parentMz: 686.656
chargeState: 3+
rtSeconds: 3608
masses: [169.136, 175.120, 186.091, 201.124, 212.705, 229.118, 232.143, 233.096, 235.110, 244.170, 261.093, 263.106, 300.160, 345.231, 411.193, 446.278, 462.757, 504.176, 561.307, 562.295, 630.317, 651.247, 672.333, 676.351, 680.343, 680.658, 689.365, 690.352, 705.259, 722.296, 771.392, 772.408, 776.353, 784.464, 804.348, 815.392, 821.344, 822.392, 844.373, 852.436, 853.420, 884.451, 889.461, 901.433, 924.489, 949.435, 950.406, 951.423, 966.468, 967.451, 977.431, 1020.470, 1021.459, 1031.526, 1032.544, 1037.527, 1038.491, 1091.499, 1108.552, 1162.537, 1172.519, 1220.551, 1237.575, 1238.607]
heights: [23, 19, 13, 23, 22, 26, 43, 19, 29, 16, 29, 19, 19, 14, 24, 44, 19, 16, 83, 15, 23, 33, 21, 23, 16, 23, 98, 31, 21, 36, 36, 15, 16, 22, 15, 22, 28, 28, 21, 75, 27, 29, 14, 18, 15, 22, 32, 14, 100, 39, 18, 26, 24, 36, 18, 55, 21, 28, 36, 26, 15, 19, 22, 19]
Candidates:
1. MEENFAVEAANYQDTIGR: 0.99
Mods: none
Chemical formula: C87H132N24O32S
Matched intensity: 57%
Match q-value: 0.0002
Source protein: Vimentin (VIM, P08670)
Protein positions: 347-364
Taxon: Homo sapiens
Precursor neutral mass: 2056.946 Da
Peak assignments: {"y1+": 175.120, "internal-AN": 186.091, "y2+": 232.143, "a2+": 233.096, "b2+": 261.093, "internal-AVE": 300.160, "y3+": 345.231, "y4+": 446.278, "b4+": 504.176, "y5+": 561.307, "b5+": 651.247, "y6-NH3+": 672.333, "parent-H2O+++": 680.658, "y6+": 689.365, "b6-NH3+": 705.259, "b6+": 722.296, "b7-NH3+": 804.348, "b7+": 821.344, "y7+": 852.436, "y8-NH3+": 949.435, "b8+": 950.406, "y8+": 966.468, "y9-NH3+": 1020.470, "b9+": 1021.459, "y9+": 1037.527, "y10-NH3+": 1091.499, "y10+": 1108.552, "y11-NH3+": 1220.551, "y11+": 1237.575}

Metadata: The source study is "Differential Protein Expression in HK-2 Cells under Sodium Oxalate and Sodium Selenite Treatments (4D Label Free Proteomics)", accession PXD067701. The sample was sourced from Homo sapiens. Experimental condition: strain: HK-2; material: cells. Proteolysis was carried out with trypsin. Tandem mass spectra were obtained on Q Exactive by means of HCD fragmentation.